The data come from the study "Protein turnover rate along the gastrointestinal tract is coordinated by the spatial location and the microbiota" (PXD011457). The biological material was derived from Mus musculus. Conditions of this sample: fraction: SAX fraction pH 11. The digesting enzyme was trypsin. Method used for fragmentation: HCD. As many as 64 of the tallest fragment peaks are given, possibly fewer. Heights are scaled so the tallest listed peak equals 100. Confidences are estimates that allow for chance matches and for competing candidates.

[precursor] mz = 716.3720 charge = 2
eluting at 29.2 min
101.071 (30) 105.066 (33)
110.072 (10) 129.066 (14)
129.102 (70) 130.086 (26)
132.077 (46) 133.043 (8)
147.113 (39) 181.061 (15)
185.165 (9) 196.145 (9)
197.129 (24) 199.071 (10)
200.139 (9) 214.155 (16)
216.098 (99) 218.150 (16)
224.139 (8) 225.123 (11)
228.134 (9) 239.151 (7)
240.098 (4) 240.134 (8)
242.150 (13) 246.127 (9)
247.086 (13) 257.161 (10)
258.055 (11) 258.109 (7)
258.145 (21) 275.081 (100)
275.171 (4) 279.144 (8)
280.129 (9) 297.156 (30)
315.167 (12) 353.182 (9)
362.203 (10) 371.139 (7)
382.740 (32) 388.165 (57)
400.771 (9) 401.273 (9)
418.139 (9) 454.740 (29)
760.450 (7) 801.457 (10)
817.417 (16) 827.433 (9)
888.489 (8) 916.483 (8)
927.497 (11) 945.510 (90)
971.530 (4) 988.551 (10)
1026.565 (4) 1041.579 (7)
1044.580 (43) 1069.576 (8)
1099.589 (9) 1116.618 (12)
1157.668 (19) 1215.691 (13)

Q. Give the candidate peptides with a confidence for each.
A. NC[Carbamidomethyl]LVGSGQRIEAK
Certainty: very high, 99%
Alternatives: nothing close

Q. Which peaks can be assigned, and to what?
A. 147.113 [y1] | 218.150 [y2] | 801.457 [y7] | 888.489 [y8] | 945.510 [y9] | 1044.580 [y10] | 1157.668 [y11] | 275.081 [b2] | 388.165 [b3] | 129.102 [y1-H2O] | 130.086 [y1-NH3] | 200.139 [y2-H2O] | 927.497 [y9-H2O] | 1026.565 [y10-H2O] | 258.055 [b2-NH3] | 371.139 [b3-NH3] | 247.086 [a2] | 101.071 [imm Q] | 133.043 [imm C(cam)]

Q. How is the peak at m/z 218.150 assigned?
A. The m/z 218.150 peak is y2, meaning the last 2 residues (AK), charge 1+.